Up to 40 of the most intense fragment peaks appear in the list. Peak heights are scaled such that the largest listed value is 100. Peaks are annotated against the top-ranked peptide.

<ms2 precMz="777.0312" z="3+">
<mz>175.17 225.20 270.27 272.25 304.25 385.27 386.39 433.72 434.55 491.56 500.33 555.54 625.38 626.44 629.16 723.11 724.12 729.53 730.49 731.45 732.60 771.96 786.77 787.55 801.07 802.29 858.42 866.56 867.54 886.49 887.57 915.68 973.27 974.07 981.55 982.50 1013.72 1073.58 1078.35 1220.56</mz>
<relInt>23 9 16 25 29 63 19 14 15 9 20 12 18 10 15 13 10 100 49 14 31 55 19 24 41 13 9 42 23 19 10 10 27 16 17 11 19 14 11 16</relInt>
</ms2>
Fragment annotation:
175.17 → y1
270.27 → b2
304.25 → y2
385.27 → b3
386.39 → b3 M+1
433.72 → y7^2+
491.56 → y12^3+ or y8^2+
500.33 → b4
555.54 → y9^2+
629.16 → y10^2+
729.53 → y6
730.49 → y6 M+1
732.60 → b12^2+
801.07 → b13^2+
858.42 → b7
866.56 → y7
867.54 → y7 M+1
915.68 → y15^2+
973.27 → y16^2+
981.55 → y8
982.50 → y8 M+1
1013.72 → b17^2+
1073.58 → b9
1078.35 → b18^2+ or y18-H2O^2+
1220.56 → b10
Call: RIN(deam)N(deam)EDNSQFKDHPTLNER
ID confidence: fairly high
Mods: deamidation on N3 and deamidation on N4; Error: -0.6 ppm; Bonds covered: 11 of 18; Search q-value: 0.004; From protein: Serine/threonine-protein kinase tousled-like 1 (TLK1, Q9UKI8); Protein positions: 437-455; Residues whose order the peaks leave open: R1-I2, E5-N7, S8-Q9, P14-N17

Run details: Derived from Homo sapiens. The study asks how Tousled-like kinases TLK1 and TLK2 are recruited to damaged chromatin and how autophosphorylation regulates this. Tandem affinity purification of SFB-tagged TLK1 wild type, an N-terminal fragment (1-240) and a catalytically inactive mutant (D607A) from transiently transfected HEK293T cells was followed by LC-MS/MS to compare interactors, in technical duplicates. Sample details: strain: HEK293T; material: cells; treatment: tandem affinity purification with SFB-TLK1 bait; extract: streptavidin and S-protein affinity purified complexes. Digestion of the proteins employed trypsin. These spectra were measured on Orbitrap Fusion Lumos. Fragment masses are of low resolution, good to about 0.5 m/z.